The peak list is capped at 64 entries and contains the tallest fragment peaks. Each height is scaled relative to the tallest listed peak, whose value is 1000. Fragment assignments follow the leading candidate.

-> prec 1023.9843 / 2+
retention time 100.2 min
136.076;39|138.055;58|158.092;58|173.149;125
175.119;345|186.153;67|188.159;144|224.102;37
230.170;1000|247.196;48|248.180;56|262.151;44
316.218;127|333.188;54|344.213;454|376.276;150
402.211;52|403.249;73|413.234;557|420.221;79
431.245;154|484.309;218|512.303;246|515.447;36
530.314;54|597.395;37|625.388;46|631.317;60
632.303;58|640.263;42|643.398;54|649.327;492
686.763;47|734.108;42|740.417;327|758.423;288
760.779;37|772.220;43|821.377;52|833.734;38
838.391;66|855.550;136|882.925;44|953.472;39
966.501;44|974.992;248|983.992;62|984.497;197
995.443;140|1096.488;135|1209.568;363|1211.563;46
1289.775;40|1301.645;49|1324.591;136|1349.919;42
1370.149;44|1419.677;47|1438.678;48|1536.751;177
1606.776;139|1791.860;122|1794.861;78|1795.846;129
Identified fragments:
- 175.119: y1
- 262.151: y2
- 333.188: y3
- 420.221: y4
- 649.327: y6
- 821.377: y8
- 995.443: y10
- 1096.488: y11
- 1209.568: y12
- 1324.591: y13
- 1536.751: y15
- 344.213: b1
- 838.391: b5
- 158.092: y1-NH3
- 402.211: y4-H2O
- 631.317: y6-H2O
- 632.303: y6-NH3
- 1419.677: y14-H2O
- 413.234: b2-H3PO4
- 512.303: b3-H3PO4
- 625.388: b4-H3PO4
- 740.417: b5-H3PO4
- 316.218: a1
- 974.992: precursor-H3PO4(2+)
- 230.170: cleaved tag
Top hit: (+229.16)-NS(+79.97)VLDLTSSGDQTSASR (confidence 99%)
Elemental formula: C76[13C]4H137N23[15N]O36P | Calculated monoisotopic mass: 2045.9469 Da | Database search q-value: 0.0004

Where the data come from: Sample species: Arabidopsis thaliana. Sample details: material: leaf thylakoid membrane; extract: phosphopeptides (Fe3+-NTA IMAC enrichment); fraction: 03. Proteolysis: trypsin. Which instrument? Q Exactive.